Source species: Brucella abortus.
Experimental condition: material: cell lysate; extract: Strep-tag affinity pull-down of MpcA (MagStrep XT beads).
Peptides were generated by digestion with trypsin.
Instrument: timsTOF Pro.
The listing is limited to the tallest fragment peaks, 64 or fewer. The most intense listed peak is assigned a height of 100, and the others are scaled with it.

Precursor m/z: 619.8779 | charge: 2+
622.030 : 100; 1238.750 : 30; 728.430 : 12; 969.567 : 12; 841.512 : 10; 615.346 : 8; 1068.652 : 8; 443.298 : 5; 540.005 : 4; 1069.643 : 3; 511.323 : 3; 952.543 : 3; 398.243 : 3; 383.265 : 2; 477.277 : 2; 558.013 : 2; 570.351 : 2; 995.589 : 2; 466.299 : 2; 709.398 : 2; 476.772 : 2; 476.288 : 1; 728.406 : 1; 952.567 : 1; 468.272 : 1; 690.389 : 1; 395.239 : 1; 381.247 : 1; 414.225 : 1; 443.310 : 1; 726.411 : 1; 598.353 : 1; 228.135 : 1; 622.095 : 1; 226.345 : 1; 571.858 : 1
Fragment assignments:
  443.298 y4
  615.346 y6
  728.430 y7
  841.512 y8
  969.567 y9
  1068.652 y10
  398.243 b4
  511.323 b5
  995.589 b10
  952.543 y9-NH3
  476.288 y9-H2O²⁺
  476.772 y9-NH3²⁺
  1238.750 precursor
Sequence: VAVQLLGDKAPK, probability 0.99
Mods: none; Explained intensity: 42%; Protein: Hypothetical sugar ABC transporter periplasmic sugar-binding protein (BruAb2_0915, Q576Y3); Position in protein: 285-296; Order taken from the database: V1-A2, G7-D8, K9-A10, P11-K12